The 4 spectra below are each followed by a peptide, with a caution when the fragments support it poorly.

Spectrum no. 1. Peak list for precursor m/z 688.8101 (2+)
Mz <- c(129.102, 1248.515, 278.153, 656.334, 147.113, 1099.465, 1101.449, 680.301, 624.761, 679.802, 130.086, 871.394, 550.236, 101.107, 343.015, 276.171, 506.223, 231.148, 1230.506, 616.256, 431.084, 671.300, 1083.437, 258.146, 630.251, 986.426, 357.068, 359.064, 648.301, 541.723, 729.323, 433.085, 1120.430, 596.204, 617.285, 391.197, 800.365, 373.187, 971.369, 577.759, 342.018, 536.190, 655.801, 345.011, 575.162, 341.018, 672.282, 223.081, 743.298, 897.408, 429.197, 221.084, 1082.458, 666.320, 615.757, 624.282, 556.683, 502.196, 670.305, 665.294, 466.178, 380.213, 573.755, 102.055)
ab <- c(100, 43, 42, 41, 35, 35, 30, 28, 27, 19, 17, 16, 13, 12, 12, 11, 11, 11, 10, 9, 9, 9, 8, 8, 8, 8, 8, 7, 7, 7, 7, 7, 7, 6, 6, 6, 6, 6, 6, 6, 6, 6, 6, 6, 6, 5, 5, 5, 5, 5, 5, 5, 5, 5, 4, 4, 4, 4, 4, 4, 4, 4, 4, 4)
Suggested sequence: KFDDAAVQSDMK with a sodium ion in place of a proton (+21.982 Da) (unlocalised)
Match probability: 90%
Identified fragments:
- 147.113: y1
- 278.153: y2
- 502.196: y4
- 630.251: y5
- 729.323: y6
- 800.365: y7
- 871.394: y8
- 986.426: y9
- 1101.449: y10
- 1248.515: y11
- 624.761: y11++
- 276.171: b2
- 391.197: b3
- 506.223: b4
- 648.301: b6
- 1099.465: b10
- 550.236: b10++
- 1230.506: b11
- 615.757: b11++
- 129.102: y1-H2O
- 130.086: y1-NH3
- 1083.437: y10-H2O
- 373.187: b3-H2O
- 541.723: b10-NH3++
- 101.107: a1
- 679.802: precursor-H2O++
- 680.301: precursor-NH3++

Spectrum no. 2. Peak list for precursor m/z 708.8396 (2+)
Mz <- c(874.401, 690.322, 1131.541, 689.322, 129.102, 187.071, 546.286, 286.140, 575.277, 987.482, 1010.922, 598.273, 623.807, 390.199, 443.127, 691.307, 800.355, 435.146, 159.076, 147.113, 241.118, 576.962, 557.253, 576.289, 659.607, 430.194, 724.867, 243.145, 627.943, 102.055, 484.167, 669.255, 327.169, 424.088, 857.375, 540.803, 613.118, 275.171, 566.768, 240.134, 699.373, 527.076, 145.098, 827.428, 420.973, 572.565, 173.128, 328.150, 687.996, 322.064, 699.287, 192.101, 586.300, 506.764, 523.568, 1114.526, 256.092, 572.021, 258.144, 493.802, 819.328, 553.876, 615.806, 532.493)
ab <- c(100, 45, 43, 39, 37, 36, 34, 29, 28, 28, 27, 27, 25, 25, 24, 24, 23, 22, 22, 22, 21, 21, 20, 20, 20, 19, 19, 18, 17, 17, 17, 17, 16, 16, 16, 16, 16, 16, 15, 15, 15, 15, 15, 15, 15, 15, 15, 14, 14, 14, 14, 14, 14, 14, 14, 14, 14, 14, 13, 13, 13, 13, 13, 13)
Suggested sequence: GEVGSLGQNGQN(+0.98)GAK
Match probability: 99%
Theoretical neutral mass: 1415.6641 Da; Error: +0.4 ppm; Backbone bonds with an ion: 9 of 14; Residues whose order the peaks leave open: G1-E2, G4-S5, G7-Q8, G10-Q11, G13-A14
Identified fragments:
- 147.113: y1
- 275.171: y3
- 390.199: y4
- 575.277: y6
- 689.322: y7
- 874.401: y9
- 987.482: y10
- 1131.541: y12
- 615.806: y13++
- 187.071: b2
- 286.140: b3
- 430.194: b5
- 129.102: y1-H2O
- 800.355: y8-NH3
- 857.375: y9-NH3
- 159.076: a2
- 258.144: a3
- 102.055: imm. E

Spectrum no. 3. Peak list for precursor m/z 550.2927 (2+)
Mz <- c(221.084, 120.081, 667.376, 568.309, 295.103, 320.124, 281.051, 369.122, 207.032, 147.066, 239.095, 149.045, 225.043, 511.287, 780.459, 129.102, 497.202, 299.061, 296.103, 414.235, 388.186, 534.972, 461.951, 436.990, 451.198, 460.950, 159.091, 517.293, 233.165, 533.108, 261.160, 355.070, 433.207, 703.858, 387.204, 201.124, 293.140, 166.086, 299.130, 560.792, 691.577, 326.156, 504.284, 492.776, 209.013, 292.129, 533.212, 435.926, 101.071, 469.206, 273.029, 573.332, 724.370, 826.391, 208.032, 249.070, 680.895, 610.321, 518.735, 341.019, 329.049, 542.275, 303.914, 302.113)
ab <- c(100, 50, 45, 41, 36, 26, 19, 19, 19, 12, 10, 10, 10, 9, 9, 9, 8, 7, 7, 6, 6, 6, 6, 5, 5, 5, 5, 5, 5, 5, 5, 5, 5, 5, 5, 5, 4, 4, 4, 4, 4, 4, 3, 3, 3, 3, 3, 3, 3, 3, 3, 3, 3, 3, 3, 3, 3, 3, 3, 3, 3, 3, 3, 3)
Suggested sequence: GDFLVGPP(+15.99)GPK
Match probability: 70%
Not ruled out: another sequence or form, 30%
Identified fragments:
- 414.235: y4
- 511.287: y5
- 568.309: y6
- 667.376: y7
- 780.459: y8
- 320.124: b3
- 433.207: b4
- 129.102: y1-H2O
- 302.113: b3-H2O
- 292.129: a3
- 120.081: imm. F

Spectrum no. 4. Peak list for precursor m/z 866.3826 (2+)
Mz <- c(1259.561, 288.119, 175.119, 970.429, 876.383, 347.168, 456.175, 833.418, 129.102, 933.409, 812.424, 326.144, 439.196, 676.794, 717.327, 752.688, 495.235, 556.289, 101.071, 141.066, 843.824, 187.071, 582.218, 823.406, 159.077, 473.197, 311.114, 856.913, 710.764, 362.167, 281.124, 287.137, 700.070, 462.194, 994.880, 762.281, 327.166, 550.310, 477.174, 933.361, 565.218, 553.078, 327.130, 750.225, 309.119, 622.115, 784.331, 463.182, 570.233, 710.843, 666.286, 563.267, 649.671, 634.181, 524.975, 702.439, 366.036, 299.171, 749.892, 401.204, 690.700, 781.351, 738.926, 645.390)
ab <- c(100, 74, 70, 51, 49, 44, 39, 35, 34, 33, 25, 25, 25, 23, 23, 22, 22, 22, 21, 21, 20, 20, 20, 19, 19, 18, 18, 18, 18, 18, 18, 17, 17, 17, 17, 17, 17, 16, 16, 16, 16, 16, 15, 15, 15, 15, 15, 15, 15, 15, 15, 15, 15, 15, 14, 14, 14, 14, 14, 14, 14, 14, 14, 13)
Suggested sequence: GETGQP(+15.99)GGVGPP(+15.99)GFDGDR
Match probability: 70%
Not ruled out: another sequence or form, 30%
Identified fragments:
- 175.119: y1
- 347.168: y3
- 462.194: y4
- 666.286: y6
- 876.383: y8
- 933.409: y9
- 1259.561: y13
- 187.071: b2
- 288.119: b3
- 473.197: b5
- 327.130: b4-H2O
- 456.175: b5-NH3
- 781.351: b9-H2O
- 159.077: a2
- 287.137: int(TGQ)
- 327.166: int(P(+15.99)GGV)
- 101.071: imm. Q

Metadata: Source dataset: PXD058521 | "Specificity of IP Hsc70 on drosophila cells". Sample organism: Drosophila melanogaster. The study checks the specificity of a polyclonal anti-Hsc70-4 antibody in Drosophila S2 cells. Proteins were immunoprecipitated with anti-Hsc70-4 or a control IgG from S2naive cells, which do not take up dsRNA, and from S2Xpress cells, which were adapted to protein-free medium and do take it up. Co-precipitated proteins were identified by LC-MS/MS. Recorded for this sample: material: cells. Protease for the digest: trypsin. MS/MS on Q Exactive HF, fragmentation by HCD.